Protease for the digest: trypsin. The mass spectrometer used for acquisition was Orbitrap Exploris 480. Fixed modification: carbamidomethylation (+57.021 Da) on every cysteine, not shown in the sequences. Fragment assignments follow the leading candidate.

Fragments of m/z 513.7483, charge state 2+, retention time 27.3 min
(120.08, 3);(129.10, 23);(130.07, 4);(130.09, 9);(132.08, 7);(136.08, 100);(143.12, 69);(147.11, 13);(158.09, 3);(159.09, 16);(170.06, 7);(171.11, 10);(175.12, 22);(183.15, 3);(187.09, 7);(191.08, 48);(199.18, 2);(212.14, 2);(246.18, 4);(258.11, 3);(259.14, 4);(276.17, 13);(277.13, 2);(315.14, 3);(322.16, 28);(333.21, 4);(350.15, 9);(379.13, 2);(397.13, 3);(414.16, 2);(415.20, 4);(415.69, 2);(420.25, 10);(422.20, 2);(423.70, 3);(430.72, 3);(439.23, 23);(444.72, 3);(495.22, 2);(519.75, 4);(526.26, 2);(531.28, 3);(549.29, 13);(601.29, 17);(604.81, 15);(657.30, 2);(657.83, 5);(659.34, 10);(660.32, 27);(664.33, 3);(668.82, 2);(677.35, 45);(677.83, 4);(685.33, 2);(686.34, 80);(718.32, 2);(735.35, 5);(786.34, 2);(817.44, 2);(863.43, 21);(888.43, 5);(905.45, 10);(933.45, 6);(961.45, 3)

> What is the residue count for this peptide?
Residues: 8.

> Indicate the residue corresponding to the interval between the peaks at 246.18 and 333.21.
Difference 87.03, in line with serine (S) (residue mass 87.03).

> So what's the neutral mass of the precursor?
1025.482 Da, calculated as (m/z − 1.00728) × 2.

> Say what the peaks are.
y1 = 147.11 | y2 = 246.18 | y3 = 333.21 | y4 = 420.25 | y5 = 549.29 | y6 = 677.35 | y7 = 863.43 | b2 = 350.15 | y1-H2O = 129.10 | y1-NH3 = 130.09 | y5-H2O = 531.28 | y6-H2O = 659.34 | y6-NH3 = 660.32 | y7-NH3++ = 423.70 | a2 = 322.16 | internal QE = 258.11 | internal WQ = 315.14 | imm Y = 136.08 | imm W = 159.09

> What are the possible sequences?
YWQESSVK
Probability correct: 99%
Competing matches: none

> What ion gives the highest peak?
m/z 136.08 is assigned as imm Y, that is, the immonium ion of tyrosine.